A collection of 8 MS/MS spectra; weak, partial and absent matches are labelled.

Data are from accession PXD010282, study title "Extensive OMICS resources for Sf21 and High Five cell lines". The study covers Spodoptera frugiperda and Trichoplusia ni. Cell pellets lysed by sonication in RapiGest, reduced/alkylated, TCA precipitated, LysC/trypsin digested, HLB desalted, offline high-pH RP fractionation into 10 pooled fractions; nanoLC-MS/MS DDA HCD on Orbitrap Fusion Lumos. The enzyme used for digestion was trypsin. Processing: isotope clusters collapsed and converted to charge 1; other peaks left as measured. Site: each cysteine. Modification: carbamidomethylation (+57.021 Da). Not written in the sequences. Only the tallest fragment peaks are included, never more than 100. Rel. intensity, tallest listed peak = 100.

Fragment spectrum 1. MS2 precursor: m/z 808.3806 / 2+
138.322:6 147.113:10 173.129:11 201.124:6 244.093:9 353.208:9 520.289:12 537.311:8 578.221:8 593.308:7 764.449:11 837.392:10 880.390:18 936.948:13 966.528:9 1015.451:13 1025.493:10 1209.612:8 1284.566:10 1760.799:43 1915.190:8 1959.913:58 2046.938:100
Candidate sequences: none found

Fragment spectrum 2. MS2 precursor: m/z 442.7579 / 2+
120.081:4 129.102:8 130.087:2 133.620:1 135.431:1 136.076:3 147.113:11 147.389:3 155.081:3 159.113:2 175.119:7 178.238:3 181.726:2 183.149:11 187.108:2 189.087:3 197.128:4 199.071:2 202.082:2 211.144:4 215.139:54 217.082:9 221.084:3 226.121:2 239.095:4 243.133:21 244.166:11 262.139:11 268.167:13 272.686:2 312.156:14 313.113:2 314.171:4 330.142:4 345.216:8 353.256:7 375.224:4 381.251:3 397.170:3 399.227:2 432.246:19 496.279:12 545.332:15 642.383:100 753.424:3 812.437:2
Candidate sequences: {"LEPLGIDK": 0.55, "LEPLGLDK": 0.40}
Assigned peaks (best match):
m/z 147.113: y1 +K
m/z 262.139: y2 +D
m/z 375.224: y3 +I
m/z 432.246: y4 +G
m/z 545.332: y5 +L
m/z 642.383: y6 +P
m/z 243.133: b2 +LE
m/z 129.102: y1-H2O
m/z 130.087: y1-NH3
m/z 215.139: a2
m/z 183.149: internal PL-CO
m/z 211.144: internal PL
m/z 268.167: internal PLG
m/z 381.251: internal PLGI
m/z 399.227: internal LGID
m/z 496.279: internal PLGID

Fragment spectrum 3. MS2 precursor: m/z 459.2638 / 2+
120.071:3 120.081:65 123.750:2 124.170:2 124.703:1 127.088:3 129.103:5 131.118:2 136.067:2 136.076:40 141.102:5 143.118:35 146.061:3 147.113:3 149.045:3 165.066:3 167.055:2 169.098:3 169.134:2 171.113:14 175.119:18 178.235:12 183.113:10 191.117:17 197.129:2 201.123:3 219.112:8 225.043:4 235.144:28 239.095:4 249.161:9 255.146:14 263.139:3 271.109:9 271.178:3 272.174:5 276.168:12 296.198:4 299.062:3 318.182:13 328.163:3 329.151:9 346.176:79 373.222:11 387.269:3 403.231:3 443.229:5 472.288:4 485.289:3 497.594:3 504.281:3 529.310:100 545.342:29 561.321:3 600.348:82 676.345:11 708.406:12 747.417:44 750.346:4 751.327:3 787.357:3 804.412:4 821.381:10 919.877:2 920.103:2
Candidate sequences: {"GLFAGVTPR": 0.98}
Share of listed intensity explained: 55%
Protein match: S-adenosylmethionine mitochondrial carrier protein homolog (LOC113494453, A0A7E5VJX3)
Species: Trichoplusia ni
Assigned peaks:
m/z 175.119: y1 +R
m/z 272.174: y2 +P
m/z 373.222: y3 +T
m/z 472.288: y4 +V
m/z 529.310: y5 +G
m/z 600.348: y6 +A
m/z 747.417: y7 +F
m/z 171.113: b2 +GL
m/z 318.182: b3 +F
m/z 255.146: y2-NH3
m/z 143.118: a2
m/z 183.113: internal VT-H2O
m/z 191.117: internal FA-CO
m/z 201.123: internal VT
m/z 219.112: internal FA
m/z 120.081: Imm-F

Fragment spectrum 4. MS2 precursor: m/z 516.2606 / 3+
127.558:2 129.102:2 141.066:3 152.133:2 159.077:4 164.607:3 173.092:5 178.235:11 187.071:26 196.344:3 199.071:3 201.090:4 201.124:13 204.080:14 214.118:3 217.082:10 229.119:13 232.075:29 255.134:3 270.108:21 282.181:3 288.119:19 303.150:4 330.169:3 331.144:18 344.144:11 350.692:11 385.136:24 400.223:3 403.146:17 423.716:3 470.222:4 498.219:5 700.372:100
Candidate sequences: unknown

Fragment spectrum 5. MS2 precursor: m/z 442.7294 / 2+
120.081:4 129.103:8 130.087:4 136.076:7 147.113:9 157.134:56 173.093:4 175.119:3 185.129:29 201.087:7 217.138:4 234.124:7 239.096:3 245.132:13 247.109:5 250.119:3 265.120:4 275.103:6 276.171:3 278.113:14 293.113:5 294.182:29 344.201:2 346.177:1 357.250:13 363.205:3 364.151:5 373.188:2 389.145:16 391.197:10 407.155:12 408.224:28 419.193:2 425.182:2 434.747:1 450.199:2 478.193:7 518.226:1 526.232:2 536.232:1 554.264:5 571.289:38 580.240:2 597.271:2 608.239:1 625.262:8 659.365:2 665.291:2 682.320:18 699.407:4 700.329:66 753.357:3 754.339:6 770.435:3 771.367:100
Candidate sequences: {"LAEYNFK": 0.95}
Share of listed intensity explained: 85%
Protein match: Glucose-6-phosphate 1-dehydrogenase (LOC113501060, A0A7E5WBQ7)
Species: Trichoplusia ni
Assigned peaks:
m/z 147.113: y1 +K
m/z 294.182: y2 +F
m/z 408.224: y3 +N
m/z 571.289: y4 +Y
m/z 700.329: y5 +E
m/z 771.367: y6 +A
m/z 185.129: b2 +LA
m/z 129.103: y1-H2O
m/z 130.087: y1-NH3
m/z 276.171: y2-H2O
m/z 391.197: y3-NH3
m/z 554.264: y4-NH3
m/z 682.320: y5-H2O
m/z 753.357: y6-H2O
m/z 754.339: y6-NH3
m/z 157.134: a2
m/z 173.093: internal AE-CO
m/z 201.087: internal AE
m/z 250.119: internal YN-CO
m/z 265.120: internal EY-CO
m/z 275.103: internal EY-H2O
m/z 278.113: internal YN
m/z 293.113: internal EY
m/z 364.151: internal AEY
m/z 389.145: internal EYN-H2O
m/z 407.155: internal EYN
m/z 425.182: internal YNF
m/z 478.193: internal AEYN
m/z 120.081: Imm-F
m/z 136.076: Imm-Y

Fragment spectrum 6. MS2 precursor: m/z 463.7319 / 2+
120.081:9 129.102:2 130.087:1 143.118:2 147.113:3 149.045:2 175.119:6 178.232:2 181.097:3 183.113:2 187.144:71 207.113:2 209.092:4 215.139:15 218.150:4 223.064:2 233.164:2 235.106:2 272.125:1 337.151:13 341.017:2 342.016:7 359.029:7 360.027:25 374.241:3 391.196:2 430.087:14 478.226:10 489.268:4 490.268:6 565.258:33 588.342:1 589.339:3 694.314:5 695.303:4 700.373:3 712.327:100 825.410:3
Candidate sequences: {"TLFSSSER": 0.98}
Share of listed intensity explained: 69%
Assigned peaks:
m/z 175.119: y1 +R
m/z 391.196: y3 +SE
m/z 478.226: y4 +S
m/z 565.258: y5 +S
m/z 712.327: y6 +F
m/z 825.410: y7 +L
m/z 215.139: b2 +TL
m/z 694.314: y6-H2O
m/z 695.303: y6-NH3
m/z 187.144: a2
m/z 207.113: internal FS-CO
m/z 235.106: internal FS
m/z 120.081: Imm-F

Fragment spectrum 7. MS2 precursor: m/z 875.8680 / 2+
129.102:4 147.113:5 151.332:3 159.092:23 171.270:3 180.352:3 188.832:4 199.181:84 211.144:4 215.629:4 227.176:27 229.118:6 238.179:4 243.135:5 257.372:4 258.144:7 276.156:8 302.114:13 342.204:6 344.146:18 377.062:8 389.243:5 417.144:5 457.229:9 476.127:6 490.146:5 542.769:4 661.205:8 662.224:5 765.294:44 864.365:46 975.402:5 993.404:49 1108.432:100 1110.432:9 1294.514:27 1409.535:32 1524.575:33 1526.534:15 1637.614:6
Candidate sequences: unidentified

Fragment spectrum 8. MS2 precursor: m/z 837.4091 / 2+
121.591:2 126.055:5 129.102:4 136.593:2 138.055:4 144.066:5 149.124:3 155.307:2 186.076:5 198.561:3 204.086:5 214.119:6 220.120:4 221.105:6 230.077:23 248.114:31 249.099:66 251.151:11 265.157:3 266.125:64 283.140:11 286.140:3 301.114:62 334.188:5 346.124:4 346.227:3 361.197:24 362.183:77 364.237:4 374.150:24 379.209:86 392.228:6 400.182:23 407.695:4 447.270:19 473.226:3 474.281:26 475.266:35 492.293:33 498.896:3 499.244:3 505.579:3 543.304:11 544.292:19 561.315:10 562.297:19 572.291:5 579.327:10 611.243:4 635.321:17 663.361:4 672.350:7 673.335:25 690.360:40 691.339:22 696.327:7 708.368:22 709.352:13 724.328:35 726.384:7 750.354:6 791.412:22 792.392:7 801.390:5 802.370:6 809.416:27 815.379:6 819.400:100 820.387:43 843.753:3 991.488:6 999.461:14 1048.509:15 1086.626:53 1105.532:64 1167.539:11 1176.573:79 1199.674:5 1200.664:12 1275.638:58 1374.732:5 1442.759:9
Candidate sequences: none found